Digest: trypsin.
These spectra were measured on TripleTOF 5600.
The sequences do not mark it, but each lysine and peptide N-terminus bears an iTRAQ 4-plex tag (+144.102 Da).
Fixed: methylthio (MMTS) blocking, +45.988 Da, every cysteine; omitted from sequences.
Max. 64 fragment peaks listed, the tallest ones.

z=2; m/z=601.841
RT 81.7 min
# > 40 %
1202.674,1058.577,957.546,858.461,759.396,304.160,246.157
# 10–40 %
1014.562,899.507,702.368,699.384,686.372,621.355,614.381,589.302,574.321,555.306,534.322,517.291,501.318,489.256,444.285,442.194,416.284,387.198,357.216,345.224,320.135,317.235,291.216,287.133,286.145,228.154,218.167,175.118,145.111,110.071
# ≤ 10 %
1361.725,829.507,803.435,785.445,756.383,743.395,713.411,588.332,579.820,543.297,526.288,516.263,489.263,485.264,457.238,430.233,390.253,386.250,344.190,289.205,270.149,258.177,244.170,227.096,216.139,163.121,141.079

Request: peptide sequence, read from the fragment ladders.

Neutral precursor mass: 1201.667 Da, from m/z 601.841 at charge 2+.

y ladder, starting at 19.018 for water plus a proton, read from the C-terminus:
y1 175.118: +156.100 = R
y2 304.160: +129.042 = E
y ion 589.302: +285.142 = maybe E + R, or V + W; order not shown
y ion 702.368: +113.066 = L/I
y ion 759.396: +57.028 = G
y ion 858.461: +99.065 = V
y ion 957.546: +99.085 = V
The last y ion falls 245.13 short of MH+, which corresponds to T with the terminal +144.10

b ions: N-terminus first, starting mass one proton (1.007):
b1 246.157: +245.150 = T with the terminal +144.10
b2 345.224: +99.067 = V
b ion 501.318: +156.094 = maybe R, or G + V; order not shown

What the steps support is TVVGL[285.142]ER; they leave the rest open. I and L are not distinguished.

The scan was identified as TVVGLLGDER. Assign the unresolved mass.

LGD weighs 285.132, for the gap of 285.142.
Total: 1201.679 Da calculated, 1201.667 Da from the precursor.

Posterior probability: 99%
Peak identities: {"y(2)+": 304.160, "y(7)+": 759.396, "parent+": 1202.674, "y(8)+": 858.461, "y(9)+": 957.546, "b(1)+": 246.157, "b(2)+": 345.224, "b(4)+": 501.318, "y(1)+": 175.118, "y(6)+": 702.368, "y(5)+": 589.302, "y(5)-H2O++": 286.145, "a(2)+": 317.235, "y(2)-NH3+": 287.133}